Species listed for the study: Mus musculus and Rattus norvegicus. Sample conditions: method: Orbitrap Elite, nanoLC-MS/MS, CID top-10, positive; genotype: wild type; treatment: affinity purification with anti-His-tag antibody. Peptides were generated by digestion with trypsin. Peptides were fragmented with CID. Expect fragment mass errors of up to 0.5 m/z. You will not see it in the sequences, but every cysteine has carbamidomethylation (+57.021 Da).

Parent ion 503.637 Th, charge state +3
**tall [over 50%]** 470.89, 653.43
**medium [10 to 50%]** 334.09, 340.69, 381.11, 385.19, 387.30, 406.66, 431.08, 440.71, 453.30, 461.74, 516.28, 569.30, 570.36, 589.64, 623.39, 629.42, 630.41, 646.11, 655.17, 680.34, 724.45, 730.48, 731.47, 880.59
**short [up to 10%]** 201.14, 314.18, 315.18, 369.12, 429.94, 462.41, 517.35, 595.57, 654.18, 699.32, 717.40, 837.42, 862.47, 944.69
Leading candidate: AEIAIAPLTIT[Formyl]LVR (90%)
Calculated monoisotopic mass: 1507.8974 Da; Share of listed intensity explained: 44%; Cleavages seen: 8 of 13; Neutral mass: 1507.889 Da; Stretches of unproven order: A1-E2, I5-A6, P7-L8, L12-R14
Assignments: 387.30: y3, 516.28: y4, 629.42: y5, 315.18: y5^2, 730.48: y6, 470.89: y8^2, 655.17: y12^2, 201.14: b2, 314.18: b3, 385.19: b4, 569.30: b6, 880.59: b9, 440.71: b9^2, 646.11: y12-H2O^2, 517.35: y4 iso1, 570.36: b6 iso1